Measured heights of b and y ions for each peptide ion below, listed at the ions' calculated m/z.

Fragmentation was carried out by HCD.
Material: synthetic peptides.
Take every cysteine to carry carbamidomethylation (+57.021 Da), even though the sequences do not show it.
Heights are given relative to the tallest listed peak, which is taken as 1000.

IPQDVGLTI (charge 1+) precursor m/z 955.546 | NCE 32
[211.144 244] (b2)
[233.150 116] (y2)
[339.203 151] (b3)
[454.230 1000] (b4)
[502.324 35] (y5)
[553.298 419] (b5)
[610.320 837] (b6)
[723.404 186] (b7)
[745.409 23] (y7)
[824.451 174] (b8)
[842.462 360] (y8)

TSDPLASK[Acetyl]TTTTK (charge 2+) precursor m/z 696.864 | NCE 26
[147.113 20] (y1)
[189.087 60] (b2)
[248.160 30] (y2)
[304.114 120] (b3)
[349.208 30] (y3)
[401.167 40] (b4)
[450.256 40] (y4)
[496.785 20] (y9++)
[514.251 60] (b5)
[545.311 1000] (y10++)
[551.304 60] (y5)
[585.288 120] (b6)
[602.825 240] (y11++)
[672.320 20] (b7)
[721.409 80] (y6)
[808.441 350] (y7)
[842.425 20] (b8)
[879.478 370] (y8)
[943.473 10] (b9)
[992.562 90] (y9)
[1089.615 350] (y10)
[1204.642 100] (y11)

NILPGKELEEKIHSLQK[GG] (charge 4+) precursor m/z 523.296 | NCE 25
[228.134 440] (b2)
[261.156 120] (y1)
[341.218 170] (b3)
[389.214 20] (y2)
[484.288 20] (y7++)
[495.293 30] (b5)
[497.782 40] (b9++)
[532.630 10] (y12+++)
[548.809 30] (y8++)
[551.637 10] (y13+++)
[583.988 1000] (y14+++)
[589.330 30] (y4)
[610.676 20] (b16+++)
[613.330 20] (y9++)
[621.683 830] (y15+++)
[659.377 210] (y16+++)
[726.389 10] (y5)
[734.394 20] (y11++)
[798.441 10] (y12++)
[826.952 30] (y13++)
[875.478 40] (y14++)

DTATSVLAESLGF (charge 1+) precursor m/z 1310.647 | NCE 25
[288.119 47] (b3)
[336.192 35] (y3)
[389.167 163] (b4)
[423.224 35] (y4)
[476.199 81] (b5)
[552.266 47] (y5)
[575.267 709] (b6)
[623.304 128] (y6)
[688.351 1000] (b7)
[736.388 291] (y7)
[759.388 907] (b8)
[888.431 988] (b9)
[975.463 337] (b10)
[1088.547 93] (b11)
[1145.568 267] (b12)

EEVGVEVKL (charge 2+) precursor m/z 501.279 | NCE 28
[132.102 50] (y1)
[259.092 420] (b2)
[260.197 430] (y2)
[294.192 20] (y5++)
[358.161 40] (b3)
[359.265 220] (y3)
[372.237 170] (y7++)
[415.182 30] (b4)
[488.308 520] (y4)
[514.251 20] (b5)
[587.376 150] (y5)
[643.293 30] (b6)
[644.398 1000] (y6)
[742.362 10] (b7)
[743.466 430] (y7)
[872.509 30] (y8)